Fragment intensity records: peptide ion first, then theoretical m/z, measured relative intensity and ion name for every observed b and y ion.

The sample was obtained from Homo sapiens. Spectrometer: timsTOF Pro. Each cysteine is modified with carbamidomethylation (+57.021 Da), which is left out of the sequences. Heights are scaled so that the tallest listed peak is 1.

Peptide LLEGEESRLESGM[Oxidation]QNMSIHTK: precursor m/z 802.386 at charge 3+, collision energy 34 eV
<peaks>
356.218/0.54 "b3+"
542.282/0.48 "b5+"
553.260/0.54 "y9++"
585.336/0.30 "y5+"
625.287/1.00 "y11++"
830.419/0.31 "y7+"
867.917/0.59 "y15++"
910.911/0.59 "b16++"
932.438/0.73 "y16++"
958.477/0.56 "y8+"
1025.470/0.36 "y18++"
1089.991/0.28 "y19++"
</peaks>

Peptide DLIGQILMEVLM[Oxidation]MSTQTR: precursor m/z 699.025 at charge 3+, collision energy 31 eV
<peaks>
505.273/0.93 "y4+"
527.282/0.97 "b5+"
671.812/0.37 "y11++"
723.345/0.79 "y6+"
870.381/1.00 "y7+"
884.491/0.44 "b8+"
983.465/0.61 "y8+"
</peaks>

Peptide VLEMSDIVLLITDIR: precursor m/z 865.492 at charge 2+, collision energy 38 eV
<peaks>
288.203/0.53 "y2+"
342.202/0.13 "b3+"
403.230/0.28 "y3+"
504.278/1.00 "y4+"
617.362/0.23 "y5+"
675.302/0.69 "b6+"
730.446/0.25 "y6+"
788.386/0.57 "b7+"
843.530/0.46 "y7+"
887.454/0.40 "b8+"
942.598/0.43 "y8+"
1000.538/0.38 "b9+"
</peaks>

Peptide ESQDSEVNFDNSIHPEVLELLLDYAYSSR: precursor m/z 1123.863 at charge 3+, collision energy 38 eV
<peaks>
583.283/0.84 "y5+"
775.310/0.51 "b7+"
861.374/0.12 "y7+"
974.458/0.26 "y8+"
1087.542/1.00 "y9+"
</peaks>

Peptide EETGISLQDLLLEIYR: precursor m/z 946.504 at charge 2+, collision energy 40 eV
<peaks>
417.162/0.65 "b4+"
451.266/0.38 "y3+"
530.246/1.00 "b5+"
580.309/0.38 "y4+"
617.278/0.79 "b6+"
806.477/0.48 "y6+"
973.447/0.49 "b9+"
1162.647/0.23 "y9+"
</peaks>